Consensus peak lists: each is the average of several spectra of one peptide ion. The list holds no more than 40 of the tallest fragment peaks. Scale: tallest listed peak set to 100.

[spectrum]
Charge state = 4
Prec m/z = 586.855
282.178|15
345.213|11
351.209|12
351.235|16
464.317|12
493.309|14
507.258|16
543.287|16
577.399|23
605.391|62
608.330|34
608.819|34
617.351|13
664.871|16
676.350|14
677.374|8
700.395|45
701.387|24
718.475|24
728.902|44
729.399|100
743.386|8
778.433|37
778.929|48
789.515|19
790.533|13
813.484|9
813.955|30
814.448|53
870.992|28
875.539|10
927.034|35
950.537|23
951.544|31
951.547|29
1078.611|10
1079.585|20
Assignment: PAIPILLAVGAIHQHLIQNGLR (99%)
PTMs: none | Chemical formula: C108H182N32O26 | Bond coverage: 13 of 21 | Source protein: Ferredoxin-dependent glutamate synthase, chloroplastic (GLSF, P23225) | Location: 716-737
Assignments: 345.21 (y3) | 700.40 (y6) | 813.48 (y7) | 950.54 (y8) | 1078.61 (y9) | 608.33 (y10^2) | 664.87 (y11^2) | 728.90 (y13^2) | 778.43 (y14^2) | 813.96 (y15^2) | 927.03 (y17^2) | 282.18 (b3) | 605.39 (b6) | 718.48 (b7) | 789.52 (b8) | 577.40 (a6) | 701.39 (y6 13C) | 778.93 (y14^2 13C) | 814.45 (y15^2 13C)

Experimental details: The material is from Zea mays. MS/MS fragmentation: CID.